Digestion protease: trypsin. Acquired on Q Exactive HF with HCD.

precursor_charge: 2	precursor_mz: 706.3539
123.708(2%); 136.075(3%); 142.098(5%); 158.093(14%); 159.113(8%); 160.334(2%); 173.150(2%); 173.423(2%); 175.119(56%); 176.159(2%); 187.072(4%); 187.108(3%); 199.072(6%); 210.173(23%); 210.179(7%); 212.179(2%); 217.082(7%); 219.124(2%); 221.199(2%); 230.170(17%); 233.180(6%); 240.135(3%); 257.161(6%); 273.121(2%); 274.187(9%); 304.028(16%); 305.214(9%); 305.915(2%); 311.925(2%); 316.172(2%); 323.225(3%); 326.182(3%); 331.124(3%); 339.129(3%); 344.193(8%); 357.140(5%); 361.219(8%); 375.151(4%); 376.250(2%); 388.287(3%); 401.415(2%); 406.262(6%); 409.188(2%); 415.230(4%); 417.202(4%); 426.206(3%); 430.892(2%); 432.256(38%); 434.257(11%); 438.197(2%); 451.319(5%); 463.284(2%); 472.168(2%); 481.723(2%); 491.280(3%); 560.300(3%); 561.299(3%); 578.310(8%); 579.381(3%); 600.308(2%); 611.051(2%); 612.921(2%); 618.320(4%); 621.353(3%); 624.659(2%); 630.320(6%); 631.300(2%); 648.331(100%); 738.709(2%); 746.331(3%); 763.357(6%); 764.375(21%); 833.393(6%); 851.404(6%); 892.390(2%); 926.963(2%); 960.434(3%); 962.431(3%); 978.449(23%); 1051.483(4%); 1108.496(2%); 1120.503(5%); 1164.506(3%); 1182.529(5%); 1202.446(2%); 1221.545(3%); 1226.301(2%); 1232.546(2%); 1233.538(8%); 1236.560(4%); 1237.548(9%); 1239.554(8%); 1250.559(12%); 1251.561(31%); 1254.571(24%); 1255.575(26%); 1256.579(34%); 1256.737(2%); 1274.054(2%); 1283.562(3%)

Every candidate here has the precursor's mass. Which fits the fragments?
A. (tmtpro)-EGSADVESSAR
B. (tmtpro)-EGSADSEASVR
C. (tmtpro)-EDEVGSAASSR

Best fit: B

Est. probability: 0.99
Peak assignments:
- y6, 648.331
- y1, 175.119
- y4, 432.256
- y10, 978.449
- b5, 764.375
- y1-NH3, 158.093
- b1, 434.257
- tag ion, 305.214
- y2, 274.187
- internal SV-CO, 159.113
- y3, 361.219
- b3, 578.310
- y3-NH3, 344.193
- internal SE, 217.082
- b6-H2O, 833.393
- y6-H2O, 630.320
- y2-NH3, 257.161
- y7, 763.357
- b6, 851.404
- a1, 406.262
- internal SE-H2O, 199.072
- b9-H2O, 1120.503
- internal SEAS, 375.151
- y4-NH3, 415.230
- b8, 1051.483
- internal AD, 187.072
- internal GSAD, 331.124
- b2, 491.280
- y5, 561.299
- internal SV, 187.108
- y10-H2O, 960.434
- b7-H2O, 962.431
- b3-H2O, 560.300
- y7-NH3, 746.331
- y6-NH3, 631.300
- a2, 463.284
- y8-NH3(2+), 409.188